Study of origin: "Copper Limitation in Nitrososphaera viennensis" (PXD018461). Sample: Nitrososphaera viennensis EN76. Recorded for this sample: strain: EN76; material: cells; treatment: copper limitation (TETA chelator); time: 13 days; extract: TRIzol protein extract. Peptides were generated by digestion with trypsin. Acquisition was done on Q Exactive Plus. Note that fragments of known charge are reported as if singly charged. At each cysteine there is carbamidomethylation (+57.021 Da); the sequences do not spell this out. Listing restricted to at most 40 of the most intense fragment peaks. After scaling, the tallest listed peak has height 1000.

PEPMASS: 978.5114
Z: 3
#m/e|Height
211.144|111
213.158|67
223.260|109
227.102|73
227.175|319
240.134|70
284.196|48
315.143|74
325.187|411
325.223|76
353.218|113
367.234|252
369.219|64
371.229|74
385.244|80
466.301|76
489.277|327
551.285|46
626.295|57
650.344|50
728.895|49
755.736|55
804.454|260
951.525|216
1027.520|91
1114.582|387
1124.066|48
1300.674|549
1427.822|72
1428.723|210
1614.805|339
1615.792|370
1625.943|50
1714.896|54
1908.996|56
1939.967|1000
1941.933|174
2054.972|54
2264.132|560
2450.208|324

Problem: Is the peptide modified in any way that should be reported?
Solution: No, none.

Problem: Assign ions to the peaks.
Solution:
- 211.144: internal PI
- 227.102: internal EP
- 227.175: b2
- 284.196: b3
- 315.143: internal WQ
- 325.187: internal PIN
- 367.234: b4-H2O
- 371.229: internal LGTV
- 385.244: b4
- 466.301: b5-H2O
- 489.277: y4
- 551.285: internal PINPE
- 804.454: y7
- 951.525: y8
- 1114.582: y9
- 1124.066: y18-NH3^2
- 1300.674: y10
- 1428.723: y11
- 1614.805: y12
- 1939.967: y15
- 2264.132: y18
- 2450.208: y20

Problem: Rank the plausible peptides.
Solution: LLGTVGEPINPEVWQWYFTTIGKER (confident, 99%)

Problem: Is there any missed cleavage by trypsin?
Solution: Uncut after K23; total 1.

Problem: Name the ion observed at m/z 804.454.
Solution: At m/z 804.454: y7, corresponding to the last 7 residues (TTIGKER), charge 1+.

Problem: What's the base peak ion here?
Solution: That's y15 at m/z 1939.967, in other words the last 15 residues (PEVWQWYFTTIGKER), charge 1+.